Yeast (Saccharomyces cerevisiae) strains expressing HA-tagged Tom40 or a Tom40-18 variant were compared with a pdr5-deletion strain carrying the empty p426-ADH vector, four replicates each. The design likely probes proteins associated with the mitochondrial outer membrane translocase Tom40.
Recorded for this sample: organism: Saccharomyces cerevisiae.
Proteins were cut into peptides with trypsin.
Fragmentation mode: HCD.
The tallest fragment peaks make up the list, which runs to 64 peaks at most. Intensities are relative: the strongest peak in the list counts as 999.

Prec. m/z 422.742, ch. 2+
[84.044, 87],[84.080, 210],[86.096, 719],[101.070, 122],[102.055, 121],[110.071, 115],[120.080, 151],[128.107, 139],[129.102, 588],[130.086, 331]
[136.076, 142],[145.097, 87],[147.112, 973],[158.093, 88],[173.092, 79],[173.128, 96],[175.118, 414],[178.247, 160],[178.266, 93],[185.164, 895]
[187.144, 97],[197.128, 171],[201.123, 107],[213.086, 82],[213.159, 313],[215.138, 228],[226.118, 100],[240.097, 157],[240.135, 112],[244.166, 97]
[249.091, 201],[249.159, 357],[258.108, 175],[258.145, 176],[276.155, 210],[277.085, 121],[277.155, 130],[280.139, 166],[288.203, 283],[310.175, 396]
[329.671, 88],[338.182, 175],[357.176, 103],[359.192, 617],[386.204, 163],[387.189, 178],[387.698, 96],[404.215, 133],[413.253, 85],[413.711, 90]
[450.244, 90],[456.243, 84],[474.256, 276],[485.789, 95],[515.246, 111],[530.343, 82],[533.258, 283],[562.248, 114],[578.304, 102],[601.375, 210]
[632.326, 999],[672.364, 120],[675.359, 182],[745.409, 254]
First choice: VLVEQEK
Confidence: 0.99
Calculated monoisotopic mass: 843.4702 Da; Observed mass: 843.469 Da
What each peak is: 147.112 y1; 276.155 y2; 404.215 y3; 533.258 y4; 632.326 y5; 745.409 y6; 213.159 b2; 129.102 y1-H2O; 130.086 y1-NH3; 258.145 y2-H2O; 386.204 y3-H2O; 387.189 y3-NH3; 515.246 y4-H2O; 185.164 a2; 240.097 internal EQ-H2O; 258.108 internal EQ; 357.176 internal VEQ; 84.044 Imm-E-H2O; 84.080 Imm-K-NH3; 86.096 Imm-L/I; 101.070 Imm-Q; 102.055 Imm-E